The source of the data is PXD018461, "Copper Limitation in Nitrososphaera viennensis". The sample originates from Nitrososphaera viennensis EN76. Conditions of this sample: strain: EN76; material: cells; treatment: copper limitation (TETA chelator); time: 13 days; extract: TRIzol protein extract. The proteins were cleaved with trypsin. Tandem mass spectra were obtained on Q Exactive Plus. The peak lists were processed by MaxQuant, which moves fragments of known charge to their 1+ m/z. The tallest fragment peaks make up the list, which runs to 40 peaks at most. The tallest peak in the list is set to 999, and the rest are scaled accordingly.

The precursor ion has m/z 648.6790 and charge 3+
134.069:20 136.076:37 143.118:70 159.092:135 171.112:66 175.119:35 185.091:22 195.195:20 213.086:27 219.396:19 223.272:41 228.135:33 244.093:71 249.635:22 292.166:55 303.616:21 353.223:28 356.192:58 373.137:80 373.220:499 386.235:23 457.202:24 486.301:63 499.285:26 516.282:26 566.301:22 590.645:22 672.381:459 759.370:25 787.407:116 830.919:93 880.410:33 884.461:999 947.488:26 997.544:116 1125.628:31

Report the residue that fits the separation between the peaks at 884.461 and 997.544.
It works out to 113.083, which fits leucine or isoleucine (L/I) (residue mass 113.084).

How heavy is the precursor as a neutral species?
1943.015 Da, i.e. (m/z − 1.00728) × 3.

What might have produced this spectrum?
LGINEEYKLPDWIPTR [99%]

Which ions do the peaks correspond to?
immonium Y = 136.076, a2 = 143.118, immonium W = 159.092, b2 = 171.112, y1 = 175.119, PD-CO internal = 185.091, PD internal = 213.086, IN internal = 228.135, NE internal = 244.093, YK internal = 292.166, y3-NH3 = 356.192, NEE internal = 373.137, y3 = 373.220, y4 = 486.301, y5 = 672.381, y6 = 787.407, y13(2+) = 830.919, y7 = 884.461, b8 = 947.488, y8 = 997.544

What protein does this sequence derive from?
Methionine--tRNA ligase (metG, A0A060HIU2), residues 326 to 341.

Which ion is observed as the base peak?
m/z 884.461 corresponds to y7, i.e. the last 7 residues (PDWIPTR), charge 1+.

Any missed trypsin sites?
The enzyme failed to cut after K8, giving a count of 1.